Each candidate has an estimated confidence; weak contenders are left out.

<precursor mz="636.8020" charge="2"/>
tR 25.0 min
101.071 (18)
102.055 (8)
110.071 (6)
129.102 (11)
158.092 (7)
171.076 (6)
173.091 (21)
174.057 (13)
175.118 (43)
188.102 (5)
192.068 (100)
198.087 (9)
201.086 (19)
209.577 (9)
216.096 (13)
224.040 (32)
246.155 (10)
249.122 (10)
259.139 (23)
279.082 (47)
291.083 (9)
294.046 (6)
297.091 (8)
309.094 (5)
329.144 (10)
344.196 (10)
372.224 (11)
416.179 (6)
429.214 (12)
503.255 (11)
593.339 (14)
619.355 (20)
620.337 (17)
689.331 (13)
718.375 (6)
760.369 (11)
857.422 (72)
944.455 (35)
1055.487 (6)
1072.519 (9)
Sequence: AEQSPAWQEAR (prob. 99%)
PTMs: none | Elemental formula: C54H81N17O19 | Error: -0.0 ppm | Explained intensity: 48% | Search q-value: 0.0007 | Measured neutral mass: 1271.589 Da
Peak labels:
y1 +R 175.118
y2 +A 246.155
y4 +QE 503.255
y5 +W 689.331
y6 +A 760.369
y7 +P 857.422
y7^2+ 429.214
y8 +S 944.455
y9 +Q 1072.519
b2 +AE 201.086
b3 +Q 329.144
b4 +S 416.179
y1-NH3 158.092
y9-NH3 1055.487
a2 173.091
int. QS-CO 188.102
int. QS-H2O 198.087
int. QS 216.096
immonium Q 101.071
immonium E 102.055

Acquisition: Enzyme: trypsin. The mass spectrometer used for acquisition was Q Exactive HF.